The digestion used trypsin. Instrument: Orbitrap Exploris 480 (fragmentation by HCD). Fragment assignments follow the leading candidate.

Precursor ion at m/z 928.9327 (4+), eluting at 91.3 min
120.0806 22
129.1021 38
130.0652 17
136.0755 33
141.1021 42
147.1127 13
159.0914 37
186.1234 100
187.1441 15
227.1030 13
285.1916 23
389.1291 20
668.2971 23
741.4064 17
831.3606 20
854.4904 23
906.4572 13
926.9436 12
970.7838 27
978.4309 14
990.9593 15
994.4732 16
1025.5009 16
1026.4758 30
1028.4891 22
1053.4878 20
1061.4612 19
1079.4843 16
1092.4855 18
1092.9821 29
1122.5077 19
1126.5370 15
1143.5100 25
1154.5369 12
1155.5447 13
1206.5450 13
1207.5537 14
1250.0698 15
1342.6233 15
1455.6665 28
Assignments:
- y1+, 147.1127
- y8+, 906.4572
- y9+, 1053.4878
- y16++, 990.9593
- y17++, 1026.4758
- y19++, 1126.5370
- y20++, 1206.5450
- y21++, 1250.0698
- y30+++, 1143.5100
- b1+, 186.1234
- b2+, 285.1916
- y1-H2O+, 129.1021
- y17-CH4SO++, 994.4732
- b21-NH3++, 1207.5537
- Imm-Y, 136.0755
- Imm-W, 159.0914
Top candidate: [Carbamidomethyl]-KVPTSNTEGGWSC[Carbamidomethyl]SLAEYIRHNDM[Oxidation]PIYEAADK - very low, 30%; alternatively K[Carbamidomethyl]VPTSNTEGGWSC[Carbamidomethyl]SLAEYIRHNDM[Oxidation]PIYEAADK - very low, 10%
Too few site-determining ions to place the modification firmly.
Observed mass: 3711.702 Da